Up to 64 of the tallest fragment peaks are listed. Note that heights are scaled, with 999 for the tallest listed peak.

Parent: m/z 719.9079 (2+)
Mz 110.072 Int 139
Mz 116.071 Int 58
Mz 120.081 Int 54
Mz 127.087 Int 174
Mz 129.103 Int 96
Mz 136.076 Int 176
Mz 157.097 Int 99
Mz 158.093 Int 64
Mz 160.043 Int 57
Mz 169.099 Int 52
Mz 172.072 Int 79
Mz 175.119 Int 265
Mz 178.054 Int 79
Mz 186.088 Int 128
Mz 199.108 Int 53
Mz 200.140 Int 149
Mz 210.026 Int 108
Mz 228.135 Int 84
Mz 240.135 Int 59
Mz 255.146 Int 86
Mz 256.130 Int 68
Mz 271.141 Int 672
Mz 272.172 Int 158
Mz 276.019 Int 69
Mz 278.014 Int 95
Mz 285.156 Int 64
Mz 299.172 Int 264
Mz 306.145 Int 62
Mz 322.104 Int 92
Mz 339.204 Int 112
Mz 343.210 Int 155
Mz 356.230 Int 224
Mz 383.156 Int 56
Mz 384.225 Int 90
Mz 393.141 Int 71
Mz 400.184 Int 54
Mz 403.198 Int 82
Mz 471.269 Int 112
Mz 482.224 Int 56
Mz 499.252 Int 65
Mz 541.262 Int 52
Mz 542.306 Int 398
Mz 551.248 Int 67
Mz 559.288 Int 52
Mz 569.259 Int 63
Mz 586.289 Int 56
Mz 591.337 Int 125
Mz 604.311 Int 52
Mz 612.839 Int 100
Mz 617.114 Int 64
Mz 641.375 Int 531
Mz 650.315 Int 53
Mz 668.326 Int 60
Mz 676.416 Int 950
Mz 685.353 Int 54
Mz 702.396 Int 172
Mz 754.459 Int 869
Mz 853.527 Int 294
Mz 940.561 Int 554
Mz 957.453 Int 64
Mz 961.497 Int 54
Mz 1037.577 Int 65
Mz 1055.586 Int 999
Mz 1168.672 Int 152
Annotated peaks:
ion	m/z
y10	1055.59
y7	754.46
b3	271.14
y9	940.56
y6	641.38
y5	542.31
y8	853.53
y1	175.12
internal VAQ	299.17
a4	356.23
y2	272.17
y3	343.21
y11	1168.67
internal NI-CO	200.14
y4	471.27
b2	157.10
a2	129.10
b4	384.23
y2-NH3	255.15
internal NI	228.14
internal GN	172.07
y10-H2O	1037.58
b5	499.25
y1-NH3	158.09
internal GNI	285.16
b6-NH3	569.26
b7-NH3	668.33
b5-NH3	482.22
b6	586.29
b7	685.35
internal GNID	400.18
internal AP	169.10
Assignment: VGNIDSVIVAQAPR
Posterior probability: 0.99
Alternative assignments: none in contention
Formula: C62H107N19O20
Calculated monoisotopic mass: 1437.7940 Da
Mass error: +5.0 ppm
Intensity explained: 66%
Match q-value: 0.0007
Organism: Candidatus Nitrospira
Residues whose order the peaks leave open: V1-G2

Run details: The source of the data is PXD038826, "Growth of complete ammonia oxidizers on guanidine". Source organism: Candidatus Nitrospira inopinata. Digest: trypsin. Acquisition: HCD on Q Exactive HF.